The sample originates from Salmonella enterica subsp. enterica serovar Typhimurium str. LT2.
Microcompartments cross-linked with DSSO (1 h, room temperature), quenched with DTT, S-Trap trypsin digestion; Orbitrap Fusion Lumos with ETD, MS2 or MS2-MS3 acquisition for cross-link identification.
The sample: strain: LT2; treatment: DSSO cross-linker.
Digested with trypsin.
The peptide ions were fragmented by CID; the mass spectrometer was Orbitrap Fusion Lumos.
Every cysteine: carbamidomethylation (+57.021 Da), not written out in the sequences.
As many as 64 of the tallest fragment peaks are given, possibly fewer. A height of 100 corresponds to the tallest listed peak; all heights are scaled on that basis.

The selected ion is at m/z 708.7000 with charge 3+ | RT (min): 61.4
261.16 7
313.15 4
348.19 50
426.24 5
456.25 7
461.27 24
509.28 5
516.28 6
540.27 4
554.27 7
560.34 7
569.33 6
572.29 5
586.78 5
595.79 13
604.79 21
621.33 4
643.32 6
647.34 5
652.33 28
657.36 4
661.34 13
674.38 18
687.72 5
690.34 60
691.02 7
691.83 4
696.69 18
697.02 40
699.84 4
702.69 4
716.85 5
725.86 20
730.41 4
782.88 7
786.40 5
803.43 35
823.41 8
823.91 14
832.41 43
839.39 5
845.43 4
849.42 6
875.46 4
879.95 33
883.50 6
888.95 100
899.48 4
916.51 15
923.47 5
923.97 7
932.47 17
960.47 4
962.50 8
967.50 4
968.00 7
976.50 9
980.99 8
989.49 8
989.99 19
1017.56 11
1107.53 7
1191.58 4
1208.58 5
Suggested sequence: TATNKTLDDFTLENVLSNK
How sure: 0.99
Close rivals: -
Modifications: none
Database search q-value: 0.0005
Peak identities:
888.95	b16^2+
348.19	y3
832.41	b15^2+
803.43	y7
879.95	b16-H2O^2+
652.33	b12-H2O^2+
461.27	y4
604.79	b11^2+
725.86	b13^2+
674.38	y6
932.47	b17^2+
916.51	y8
823.91	b15-NH3^2+
595.79	b11-H2O^2+
661.34	b12^2+
1017.56	y9
976.50	y17^2+
823.41	b15-H2O^2+
989.49	b18^2+
980.99	b18-NH3^2+
923.97	b17-H2O^2+ M+1
554.27	b10^2+
968.00	y17-NH3^2+
782.88	b14^2+
1107.53	b10
560.34	y5
456.25	int LENV
261.16	y2
516.28	b5
1208.58	b11
786.40	y7-NH3
923.47	b17-H2O^2+
716.85	b13-H2O^2+
509.28	y9^2+
899.48	y8-NH3
702.69	parent-H2O^3+
730.41	b7
845.43	b8
967.50	y17-H2O^2+
960.47	b9
657.36	y6-NH3